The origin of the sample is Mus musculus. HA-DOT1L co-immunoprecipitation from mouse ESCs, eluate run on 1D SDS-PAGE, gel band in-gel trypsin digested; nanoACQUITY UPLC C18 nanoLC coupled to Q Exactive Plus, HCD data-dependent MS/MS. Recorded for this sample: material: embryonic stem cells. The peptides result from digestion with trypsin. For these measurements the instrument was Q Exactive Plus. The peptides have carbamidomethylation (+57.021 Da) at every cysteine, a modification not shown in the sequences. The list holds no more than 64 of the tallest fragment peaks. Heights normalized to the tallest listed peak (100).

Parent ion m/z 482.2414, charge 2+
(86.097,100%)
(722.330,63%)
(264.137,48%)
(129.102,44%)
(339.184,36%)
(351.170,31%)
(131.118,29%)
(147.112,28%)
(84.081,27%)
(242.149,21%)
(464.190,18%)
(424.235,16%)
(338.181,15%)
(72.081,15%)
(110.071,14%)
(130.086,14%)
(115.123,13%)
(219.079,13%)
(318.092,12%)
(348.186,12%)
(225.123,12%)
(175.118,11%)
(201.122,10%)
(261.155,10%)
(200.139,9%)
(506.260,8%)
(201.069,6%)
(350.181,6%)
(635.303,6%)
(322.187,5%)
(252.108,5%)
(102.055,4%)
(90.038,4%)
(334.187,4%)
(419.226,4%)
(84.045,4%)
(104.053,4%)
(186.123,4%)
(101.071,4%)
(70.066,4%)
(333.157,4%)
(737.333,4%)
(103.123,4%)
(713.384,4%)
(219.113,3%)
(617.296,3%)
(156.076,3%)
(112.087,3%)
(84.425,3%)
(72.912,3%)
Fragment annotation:
E-H2O immonium 84.05
K-NH3 immonium 84.08
L/I immonium 86.10
Q immonium 101.07
E immonium 102.06
y1-H2O 129.10
y1-NH3 130.09
y1 147.11
y2-H2O 186.12
b2-NH3 225.12
b2 242.15
y3 261.16
y4 348.19
y5 419.23
y6 506.26
y7-H2O 617.30
y7 635.30
y8 722.33
Likeliest peptide: LQSESASGGK
How sure: confident
PTMs: none
Calculated mass: 962.4669 Da
Backbone bonds with an ion: 7 of 9
Residues whose order the peaks leave open: L1-Q2